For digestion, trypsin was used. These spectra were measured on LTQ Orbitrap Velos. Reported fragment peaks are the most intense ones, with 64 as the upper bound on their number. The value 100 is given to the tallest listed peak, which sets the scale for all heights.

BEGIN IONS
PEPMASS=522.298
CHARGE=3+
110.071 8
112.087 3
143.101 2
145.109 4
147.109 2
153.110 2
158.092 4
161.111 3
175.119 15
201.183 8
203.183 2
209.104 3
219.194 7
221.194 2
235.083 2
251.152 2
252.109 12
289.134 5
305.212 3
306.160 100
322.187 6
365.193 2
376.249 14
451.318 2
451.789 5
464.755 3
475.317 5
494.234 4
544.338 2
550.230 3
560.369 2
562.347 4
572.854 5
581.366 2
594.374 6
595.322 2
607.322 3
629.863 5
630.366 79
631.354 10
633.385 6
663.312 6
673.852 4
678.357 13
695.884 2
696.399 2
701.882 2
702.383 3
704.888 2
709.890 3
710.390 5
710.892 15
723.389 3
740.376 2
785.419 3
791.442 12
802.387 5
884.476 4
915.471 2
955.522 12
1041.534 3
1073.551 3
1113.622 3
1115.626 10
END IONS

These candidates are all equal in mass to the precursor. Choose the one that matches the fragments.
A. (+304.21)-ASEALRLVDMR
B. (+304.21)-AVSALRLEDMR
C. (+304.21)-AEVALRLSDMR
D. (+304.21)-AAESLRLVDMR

Candidate B: (+304.21)-AVSALRLEDMR. The counts of b and y ions that match are 7 for A, 13 for B, 7 for C and 7 for D.

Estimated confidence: high, 99%
Fragment ions: 175.119 = y1; 306.160 = y2; 550.230 = y4; 663.312 = y5; 595.322 = y10²⁺; 376.249 = b1; 475.317 = b2; 562.347 = b3; 633.385 = b4; 451.789 = b6²⁺; 572.854 = b8²⁺; 630.366 = b9²⁺; 695.884 = b10²⁺; 158.092 = y1-NH3; 289.134 = y2-NH3; 802.387 = y6-NH3; 915.471 = y7-NH3; 1073.551 = y9-NH3; 544.338 = b3-H2O; 112.087 = immonium R-NH3; 305.212 = whole tag